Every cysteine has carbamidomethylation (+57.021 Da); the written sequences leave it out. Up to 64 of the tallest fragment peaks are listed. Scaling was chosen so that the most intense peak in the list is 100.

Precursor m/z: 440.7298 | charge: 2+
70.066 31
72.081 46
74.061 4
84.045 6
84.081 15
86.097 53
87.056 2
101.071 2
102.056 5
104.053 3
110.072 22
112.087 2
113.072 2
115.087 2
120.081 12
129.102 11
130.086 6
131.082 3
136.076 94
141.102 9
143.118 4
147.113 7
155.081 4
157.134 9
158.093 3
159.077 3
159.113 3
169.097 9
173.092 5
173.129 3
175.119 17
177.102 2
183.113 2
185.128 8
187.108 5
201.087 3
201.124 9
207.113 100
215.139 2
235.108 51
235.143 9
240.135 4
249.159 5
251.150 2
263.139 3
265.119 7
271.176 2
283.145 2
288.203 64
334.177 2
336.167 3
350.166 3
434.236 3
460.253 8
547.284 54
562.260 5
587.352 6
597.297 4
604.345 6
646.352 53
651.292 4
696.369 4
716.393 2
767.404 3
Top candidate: AYVSGDLR (confidence 95%)
Elemental formula: C38H61N11O13
Mass error: +0.0 ppm
Backbone bonds with an ion: 5 of 7
Precursor neutral mass: 879.445 Da
Order not shown by the fragments: A1-Y2, G5-D6
Peak identities:
ion	m/z
Imm-V	72.081
Imm-L/I	86.097
Imm-R-NH3	112.087
Imm-Y	136.076
y1-NH3+	158.093
int(VS-CO)	159.113
int(VS-H2O)	169.097
y1+	175.119
int(VS)	187.108
a2+	207.113
b2+	235.108
int(YV-CO)	235.143
int(YV)	263.139
y2-NH3+	271.176
y2+	288.203
b3+	334.177
y4+	460.253
y5+	547.284
y6+	646.352

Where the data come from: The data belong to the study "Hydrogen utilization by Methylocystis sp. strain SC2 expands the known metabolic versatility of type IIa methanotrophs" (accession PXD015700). This sample is of Methylocystis hydrogenophila origin. enzyme=trypsin. Mass spectrometer: Q Exactive.